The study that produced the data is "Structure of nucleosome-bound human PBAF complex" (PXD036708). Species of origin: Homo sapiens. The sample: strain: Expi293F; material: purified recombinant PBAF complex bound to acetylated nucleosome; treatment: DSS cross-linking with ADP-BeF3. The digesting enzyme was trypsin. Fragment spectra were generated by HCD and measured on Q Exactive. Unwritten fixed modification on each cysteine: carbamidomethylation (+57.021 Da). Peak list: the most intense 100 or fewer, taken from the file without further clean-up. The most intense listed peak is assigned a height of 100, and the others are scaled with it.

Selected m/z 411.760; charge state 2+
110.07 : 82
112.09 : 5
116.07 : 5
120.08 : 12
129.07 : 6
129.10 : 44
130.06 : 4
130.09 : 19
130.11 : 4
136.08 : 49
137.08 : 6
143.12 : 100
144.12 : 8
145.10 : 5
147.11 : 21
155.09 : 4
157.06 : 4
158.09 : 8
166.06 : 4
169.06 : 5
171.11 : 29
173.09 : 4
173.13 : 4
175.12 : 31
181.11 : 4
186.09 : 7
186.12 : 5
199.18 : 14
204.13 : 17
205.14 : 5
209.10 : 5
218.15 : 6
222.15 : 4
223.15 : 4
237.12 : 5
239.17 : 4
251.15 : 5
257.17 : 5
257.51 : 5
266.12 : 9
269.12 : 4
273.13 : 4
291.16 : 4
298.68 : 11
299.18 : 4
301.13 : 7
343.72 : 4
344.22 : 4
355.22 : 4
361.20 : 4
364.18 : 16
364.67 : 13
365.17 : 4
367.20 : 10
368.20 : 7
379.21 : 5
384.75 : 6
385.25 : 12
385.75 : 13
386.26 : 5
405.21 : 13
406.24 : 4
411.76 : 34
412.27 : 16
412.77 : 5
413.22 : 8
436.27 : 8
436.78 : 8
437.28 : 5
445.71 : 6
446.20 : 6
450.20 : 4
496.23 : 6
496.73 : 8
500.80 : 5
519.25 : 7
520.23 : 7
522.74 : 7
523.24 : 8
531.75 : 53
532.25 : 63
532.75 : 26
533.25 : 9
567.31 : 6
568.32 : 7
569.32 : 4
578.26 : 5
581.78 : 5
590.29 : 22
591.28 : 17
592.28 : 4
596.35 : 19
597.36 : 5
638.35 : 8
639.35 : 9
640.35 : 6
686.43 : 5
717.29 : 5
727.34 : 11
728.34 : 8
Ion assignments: y1+ at 147.11, y2+ at 218.15, y5+ at 596.35, y5++ at 298.68, y6++ at 355.22, y1-H2O+ at 129.10, y1-NH3+ at 130.09, a2+ at 199.18, prec++ at 411.76, imm(H) at 110.07, y1-H2O+ 13C at 130.11, y5++ 13C at 299.18, prec++ 13C at 412.27, prec++ 13C2 at 412.77, y5+ 13C at 597.36
Proposed peptide: IIHQLAK
Confidence: 30%
Neutral mass: 821.505 Da